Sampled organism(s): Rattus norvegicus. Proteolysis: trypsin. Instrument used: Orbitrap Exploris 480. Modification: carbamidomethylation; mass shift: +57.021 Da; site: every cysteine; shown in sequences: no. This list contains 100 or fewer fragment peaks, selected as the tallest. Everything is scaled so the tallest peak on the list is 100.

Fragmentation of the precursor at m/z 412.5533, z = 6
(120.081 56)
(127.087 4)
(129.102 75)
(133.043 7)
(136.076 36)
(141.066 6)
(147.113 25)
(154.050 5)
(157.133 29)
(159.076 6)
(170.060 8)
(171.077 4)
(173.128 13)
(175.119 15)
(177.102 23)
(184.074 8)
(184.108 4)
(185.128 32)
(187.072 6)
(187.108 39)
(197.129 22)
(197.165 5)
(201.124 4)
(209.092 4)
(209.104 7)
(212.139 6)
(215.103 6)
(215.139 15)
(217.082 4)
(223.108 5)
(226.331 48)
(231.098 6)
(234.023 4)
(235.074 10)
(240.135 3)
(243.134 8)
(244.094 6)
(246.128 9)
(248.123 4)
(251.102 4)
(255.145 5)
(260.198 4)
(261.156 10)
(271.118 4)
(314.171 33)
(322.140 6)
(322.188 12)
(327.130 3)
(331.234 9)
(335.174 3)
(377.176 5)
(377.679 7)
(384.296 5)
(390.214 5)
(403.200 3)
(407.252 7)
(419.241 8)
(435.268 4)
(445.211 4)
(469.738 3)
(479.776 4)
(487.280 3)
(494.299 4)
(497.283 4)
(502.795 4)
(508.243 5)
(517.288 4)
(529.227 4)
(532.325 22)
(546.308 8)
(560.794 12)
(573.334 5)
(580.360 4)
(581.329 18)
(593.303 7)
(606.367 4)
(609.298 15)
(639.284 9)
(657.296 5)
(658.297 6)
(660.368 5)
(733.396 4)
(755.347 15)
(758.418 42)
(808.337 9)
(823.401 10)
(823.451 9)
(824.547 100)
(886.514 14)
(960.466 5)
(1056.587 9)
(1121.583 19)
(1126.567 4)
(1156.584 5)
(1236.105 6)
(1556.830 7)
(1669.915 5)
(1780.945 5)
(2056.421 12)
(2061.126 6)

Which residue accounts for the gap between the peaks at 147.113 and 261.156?
Gap of 114.043 observed, consistent with residue mass 114.043 for asparagine (N).

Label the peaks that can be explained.
m/z 147.113: y(1)
m/z 261.156: y(2)
m/z 497.283: y(4)
m/z 823.401: y(7)
m/z 960.466: y(8)
m/z 1156.584: y(10)
m/z 1556.830: y(14)
m/z 1669.915: y(15)
m/z 185.128: b(2)
m/z 314.171: b(3)
m/z 445.211: b(4)
m/z 129.102: y(1)-H2O
m/z 403.200: y(7)-H2O++
m/z 1780.945: y(16)-H2O
m/z 157.133: a(2)

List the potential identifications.
AIEMLGGELGSKKPVHPNDHVNK
Chance of being right: 99%
Other candidates: nothing close

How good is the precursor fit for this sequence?
Error -1.5 ppm vs. calculated m/z 412.5539.

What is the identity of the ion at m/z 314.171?
At m/z 314.171 the ion is b(3), which denotes the first 3 residues (AIE), charge 1+.